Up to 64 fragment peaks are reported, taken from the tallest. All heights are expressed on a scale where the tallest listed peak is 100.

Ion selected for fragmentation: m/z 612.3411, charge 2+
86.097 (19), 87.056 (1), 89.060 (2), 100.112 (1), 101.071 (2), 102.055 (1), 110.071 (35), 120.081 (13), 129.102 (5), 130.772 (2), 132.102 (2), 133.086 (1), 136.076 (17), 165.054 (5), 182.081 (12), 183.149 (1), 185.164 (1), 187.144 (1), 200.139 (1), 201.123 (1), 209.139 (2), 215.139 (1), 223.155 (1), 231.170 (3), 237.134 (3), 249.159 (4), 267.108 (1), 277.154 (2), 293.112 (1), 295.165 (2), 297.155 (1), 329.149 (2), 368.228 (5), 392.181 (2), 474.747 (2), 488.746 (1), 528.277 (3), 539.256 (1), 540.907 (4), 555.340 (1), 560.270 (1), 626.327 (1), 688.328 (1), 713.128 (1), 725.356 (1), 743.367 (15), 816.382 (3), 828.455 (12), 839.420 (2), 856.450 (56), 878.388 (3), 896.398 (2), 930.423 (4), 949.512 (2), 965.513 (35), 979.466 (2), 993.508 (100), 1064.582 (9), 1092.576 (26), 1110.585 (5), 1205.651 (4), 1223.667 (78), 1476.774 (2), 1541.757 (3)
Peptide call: RELESQLHVL
Estimated confidence: 0.99
Calculated monoisotopic mass: 1222.6670 Da
Precursor error: +0.5 ppm
Explained intensity: 76%
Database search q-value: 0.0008
Protein match: TRAF3-interacting JNK-activating modulator (TRAF3IP3, Q9Y228)
Measured neutral mass: 1222.668 Da
Annotated peaks: 993.508 is b8+, 1223.667 is precursor+, 856.450 is b7+, 110.071 is imm H, 965.513 is a8+, 1092.576 is b9+, 86.097 is imm L/I, 743.367 is b6+, 828.455 is a7+, 1064.582 is a9+, 368.228 is y3+, 237.134 is internal HV, 231.170 is y2+, 528.277 is b4+, 132.102 is y1+, 101.071 is imm Q, 209.139 is internal HV-CO, 839.420 is b7-NH3+, 488.746 is b8-NH3++, 102.055 is imm E, 725.356 is b6-H2O+

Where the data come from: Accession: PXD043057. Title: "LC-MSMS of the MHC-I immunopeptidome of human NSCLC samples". Species sampled: Homo sapiens. The sample: material: lung tumor tissue; clinical group: non-small cell lung carcinoma; extract: MHC class I immunoprecipitation (W6/32), eluted peptides. Undigested sample; no protease applied. Recorded on orbitrap.